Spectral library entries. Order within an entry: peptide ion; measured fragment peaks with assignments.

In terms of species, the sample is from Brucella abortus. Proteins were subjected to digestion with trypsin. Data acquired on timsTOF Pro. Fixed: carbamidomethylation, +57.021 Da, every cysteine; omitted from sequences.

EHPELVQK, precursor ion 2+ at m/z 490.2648
204.079 38
221.104 146
227.100 52
239.116 34 a2
249.097 201 b2-H2O
250.084 32
257.164 42 y2-H2O
258.140 43
258.148 40 y2-NH3
267.110 186 b2
275.174 35 y2
340.181 185
340.188 185 int(PEL)
346.148 57 b3-H2O
374.242 43 y3
380.685 32
411.258 131
431.718 32
439.257 196 int(PELV)
447.201 31
450.248 34
475.196 58 b4-H2O
487.334 54
493.203 67 b4
537.230 31
560.281 32
567.318 80 int(PELVQ)
578.292 60 a5
588.262 69
588.281 67 b5-H2O
606.288 117 b5
616.363 80 y5
687.353 79 b6-H2O
695.411 39 y6-H2O
696.389 96 y6-NH3
705.358 79 b6
713.420 999 y6
851.484 121
961.510 74
979.525 171 prec
Confidence: 99%